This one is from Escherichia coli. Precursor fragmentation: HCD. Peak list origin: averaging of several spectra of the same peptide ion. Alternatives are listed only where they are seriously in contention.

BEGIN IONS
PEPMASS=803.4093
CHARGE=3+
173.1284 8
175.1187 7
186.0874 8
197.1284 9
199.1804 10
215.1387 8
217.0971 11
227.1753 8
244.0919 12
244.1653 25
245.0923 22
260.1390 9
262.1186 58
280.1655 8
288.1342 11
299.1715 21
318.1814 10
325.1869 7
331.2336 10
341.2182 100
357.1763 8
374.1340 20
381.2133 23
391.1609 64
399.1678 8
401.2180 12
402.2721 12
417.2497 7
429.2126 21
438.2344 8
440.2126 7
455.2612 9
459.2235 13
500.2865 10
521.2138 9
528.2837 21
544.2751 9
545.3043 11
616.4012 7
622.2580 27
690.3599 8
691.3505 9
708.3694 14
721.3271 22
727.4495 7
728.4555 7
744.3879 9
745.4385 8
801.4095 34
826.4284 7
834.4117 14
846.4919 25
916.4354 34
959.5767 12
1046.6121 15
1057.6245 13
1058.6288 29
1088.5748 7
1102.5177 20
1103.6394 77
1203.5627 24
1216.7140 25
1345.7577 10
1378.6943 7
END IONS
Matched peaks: 244.1653 = y2; 341.2182 = y3; 455.2612 = y4; 744.3879 = y7; 801.4095 = y8; 916.4354 = y9; 1102.5177 = y10; 1203.5627 = y11; 186.0874 = b2; 299.1715 = b3; 545.3043 = b5; 708.3694 = b6; 438.2344 = y4-NH3; 429.2126 = b4-NH3; 528.2837 = b5-NH3; 690.3599 = b6-H2O; 691.3505 = b6-NH3; 1088.5748 = b10-H2O; 318.1814 = int(GLF); 417.2497 = int(GLFV)
Possible peptides:
* QGLFVYPSLTVTWDGSTTNPPK (confidence 0.99)
PTMs: none
Molecular formula: C111H166N26O34
Share of listed intensity explained: 36%
Bonds covered: 12 of 21
Stretches of unproven order: Q1-G2, F4-V5, P7-V11, S16-T18, P21-K22